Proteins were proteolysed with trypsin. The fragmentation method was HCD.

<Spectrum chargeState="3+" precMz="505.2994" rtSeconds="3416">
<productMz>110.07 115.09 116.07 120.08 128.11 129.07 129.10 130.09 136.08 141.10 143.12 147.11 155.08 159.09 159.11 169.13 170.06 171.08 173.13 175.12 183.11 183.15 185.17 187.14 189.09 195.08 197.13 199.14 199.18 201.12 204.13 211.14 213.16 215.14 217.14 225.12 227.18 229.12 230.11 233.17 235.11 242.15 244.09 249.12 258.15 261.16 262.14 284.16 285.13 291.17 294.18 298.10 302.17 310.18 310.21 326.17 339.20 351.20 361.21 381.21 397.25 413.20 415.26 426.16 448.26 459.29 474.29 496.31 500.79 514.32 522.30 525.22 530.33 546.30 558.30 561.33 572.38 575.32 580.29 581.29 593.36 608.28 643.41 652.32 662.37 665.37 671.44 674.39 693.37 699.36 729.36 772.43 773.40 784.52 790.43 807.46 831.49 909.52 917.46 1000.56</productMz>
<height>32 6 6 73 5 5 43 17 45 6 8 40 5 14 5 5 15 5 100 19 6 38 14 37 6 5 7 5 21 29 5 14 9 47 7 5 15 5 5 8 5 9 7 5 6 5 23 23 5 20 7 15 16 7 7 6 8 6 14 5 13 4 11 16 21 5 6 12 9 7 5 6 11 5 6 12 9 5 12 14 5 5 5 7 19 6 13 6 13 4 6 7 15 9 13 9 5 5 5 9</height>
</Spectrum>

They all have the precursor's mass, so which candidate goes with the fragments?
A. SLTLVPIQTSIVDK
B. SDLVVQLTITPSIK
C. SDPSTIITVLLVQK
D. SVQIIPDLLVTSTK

Chosen: A (SLTLVPIQTSIVDK). b and y ions matched to peaks: 12 for A, 1 for B, 1 for C and 1 for D.

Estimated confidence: very strong
Annotated peaks:
y_1-H2O	129.10
y_1-NH3	130.09
y_1	147.11
a_2	173.13
b_2-H2O	183.11
b_2	201.12
y_2	262.14
b_3-H2O	284.16
b_3	302.17
internal LVP	310.21
internal PIQ	339.20
y_3	361.21
b_4-H2O	397.25
b_4	415.26
y_4	474.29
b_5-H2O	496.31
y_9 2+	500.79
b_5	514.32
y_5	561.33
b_6-H2O	593.36
y_6	662.37
y_7-H2O	772.43
y_7-NH3	773.40
y_7	790.43